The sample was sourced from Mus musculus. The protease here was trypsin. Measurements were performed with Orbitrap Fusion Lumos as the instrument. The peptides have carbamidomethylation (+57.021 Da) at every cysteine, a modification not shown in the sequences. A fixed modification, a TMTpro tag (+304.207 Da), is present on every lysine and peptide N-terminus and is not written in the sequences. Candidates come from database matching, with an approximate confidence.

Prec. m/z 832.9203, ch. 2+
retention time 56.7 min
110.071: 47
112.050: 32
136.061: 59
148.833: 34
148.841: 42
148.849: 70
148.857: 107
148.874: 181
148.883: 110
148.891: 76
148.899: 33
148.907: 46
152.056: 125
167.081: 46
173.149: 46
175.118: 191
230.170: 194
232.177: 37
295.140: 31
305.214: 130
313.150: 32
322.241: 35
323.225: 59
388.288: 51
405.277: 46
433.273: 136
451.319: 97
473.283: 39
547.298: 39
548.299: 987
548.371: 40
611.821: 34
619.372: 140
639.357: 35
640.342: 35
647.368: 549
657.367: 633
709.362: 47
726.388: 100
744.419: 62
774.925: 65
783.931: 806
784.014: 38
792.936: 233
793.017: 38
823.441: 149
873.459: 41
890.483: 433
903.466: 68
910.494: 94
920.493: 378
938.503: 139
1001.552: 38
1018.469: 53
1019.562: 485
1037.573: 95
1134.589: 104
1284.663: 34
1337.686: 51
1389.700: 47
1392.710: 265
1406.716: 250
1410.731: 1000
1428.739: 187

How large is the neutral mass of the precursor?
1663.826 Da [(m/z − 1.00728) × 2].

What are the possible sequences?
QDVPPS(ph)PSQVAR
How sure: confident, 99%

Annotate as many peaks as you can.
y1 = 175.118, internal-PSQ-H2O = 295.140, cleaved tag = 305.214, internal-PSQ = 313.150, a1 = 405.277, b1 = 433.273, y4 = 473.283, b2 = 548.299, a3 = 619.372, y6-H2O = 639.357, y6-NH3 = 640.342, b3 = 647.368, y6 = 657.367, y7-H3PO4 = 726.388, b4 = 744.419, p-H3PO4++ = 783.931, y8-H3PO4 = 823.441, b6-H3PO4 = 910.494, y9-H3PO4 = 920.493, y9 = 1018.469, y10-H3PO4 = 1019.562, y11-H3PO4 = 1134.589

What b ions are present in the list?
b1, b2, b3 and b4.